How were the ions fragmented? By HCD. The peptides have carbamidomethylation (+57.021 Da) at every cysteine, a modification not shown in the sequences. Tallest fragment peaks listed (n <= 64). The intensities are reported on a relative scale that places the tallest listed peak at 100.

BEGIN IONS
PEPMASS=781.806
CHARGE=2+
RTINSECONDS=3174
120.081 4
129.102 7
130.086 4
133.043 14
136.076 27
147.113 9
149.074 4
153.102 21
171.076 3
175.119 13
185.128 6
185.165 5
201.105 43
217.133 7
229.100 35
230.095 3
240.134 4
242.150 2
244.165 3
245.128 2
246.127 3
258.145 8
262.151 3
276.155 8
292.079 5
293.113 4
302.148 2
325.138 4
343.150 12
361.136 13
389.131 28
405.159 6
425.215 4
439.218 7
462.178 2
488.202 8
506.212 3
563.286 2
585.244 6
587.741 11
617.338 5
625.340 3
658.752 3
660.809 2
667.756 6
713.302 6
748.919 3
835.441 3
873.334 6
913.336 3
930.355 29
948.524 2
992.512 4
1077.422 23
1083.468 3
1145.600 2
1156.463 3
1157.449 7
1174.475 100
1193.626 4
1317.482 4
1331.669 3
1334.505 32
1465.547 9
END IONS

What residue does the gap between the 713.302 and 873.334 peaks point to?
Subtraction gives 160.032, which matches the residue mass of cysteine (C) with carbamidomethylation (160.031).

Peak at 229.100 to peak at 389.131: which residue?
gap=160.031; residue=cysteine (C) with carbamidomethylation; residue mass=160.031

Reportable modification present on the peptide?
No, none.

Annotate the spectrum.
175.119 y_1 +R; 262.151 y_2 +S; 425.215 y_3 +Y; 585.244 y_4 +C; 713.302 y_5 +Q; 873.334 y_6 +C; 930.355 y_7 +G; 1077.422 y_8 +F; 1174.475 y_9 +P; 587.741 y_9^2+; 1334.505 y_10 +C; 667.756 y_10^2+; 1465.547 y_11 +M; 229.100 b_2 +PM; 389.131 b_3 +C; 913.336 y_7-17; 1156.463 y_9-18; 1157.449 y_9-17; 1317.482 y_10-17; 658.752 y_10-18^2+; 201.105 a_2; 361.136 a_3; 217.133 int. PF-28; 245.128 int. PF; 292.079 int. MC; 302.148 int. PFG; 405.159 int. CPF; 462.178 int. CPFG; 120.081 Imm-F; 133.043 Imm-C(cam); 136.076 Imm-Y

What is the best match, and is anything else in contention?
- PMCPFGCQCYSR | firm